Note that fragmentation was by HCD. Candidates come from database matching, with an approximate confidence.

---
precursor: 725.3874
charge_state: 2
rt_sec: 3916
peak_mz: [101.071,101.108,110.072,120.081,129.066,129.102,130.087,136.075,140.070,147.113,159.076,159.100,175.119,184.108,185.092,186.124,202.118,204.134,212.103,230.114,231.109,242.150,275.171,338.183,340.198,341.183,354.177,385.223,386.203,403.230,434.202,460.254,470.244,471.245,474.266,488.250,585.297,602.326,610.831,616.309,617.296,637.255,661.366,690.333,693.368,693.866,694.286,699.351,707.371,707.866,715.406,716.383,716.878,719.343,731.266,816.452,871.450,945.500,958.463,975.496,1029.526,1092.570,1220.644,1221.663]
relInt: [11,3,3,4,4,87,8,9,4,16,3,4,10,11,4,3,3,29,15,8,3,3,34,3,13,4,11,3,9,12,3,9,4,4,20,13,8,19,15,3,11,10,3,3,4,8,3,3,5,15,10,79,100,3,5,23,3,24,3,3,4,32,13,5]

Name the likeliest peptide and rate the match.
QTKFETLQAQAGK
Match confidence: 99%

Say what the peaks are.
a1 (101.07), imm(K) (101.11), imm(F) (120.08), internal AG (129.07), y1-H2O (129.10), y1-NH3 (130.09), y1 (147.11), y2-H2O (186.12), a2 (202.12), y2 (204.13), b2-H2O (212.10), b2 (230.11), internal LQ (242.15), y3 (275.17), b3-H2O (340.20), b3-NH3 (341.18), y4-NH3 (386.20), y4 (403.23), y5 (474.27), b4-NH3 (488.25), y6-NH3 (585.30), y6 (602.33), y11++ (610.83), b5-H2O (616.31), b5-NH3 (617.30), y12++ (661.37), y7 (715.41), p-H2O++ (716.38), p-NH3++ (716.88), y8 (816.45), y9 (945.50), b9-H2O (1029.53), y10 (1092.57)

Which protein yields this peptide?
Keratin, type II cytoskeletal 7 (KRT7, P08729), residues 284 to 296.

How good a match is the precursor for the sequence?
The m/z should be 725.3884 in theory, so the error is -1.4 ppm.

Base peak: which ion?
The peak at m/z 716.878 is assigned to p-NH3++, which represents the whole peptide after loss of ammonia.

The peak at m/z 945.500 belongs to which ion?
The identity of the m/z 945.500 peak is y9: the last 9 residues (ETLQAQAGK), charge 1+.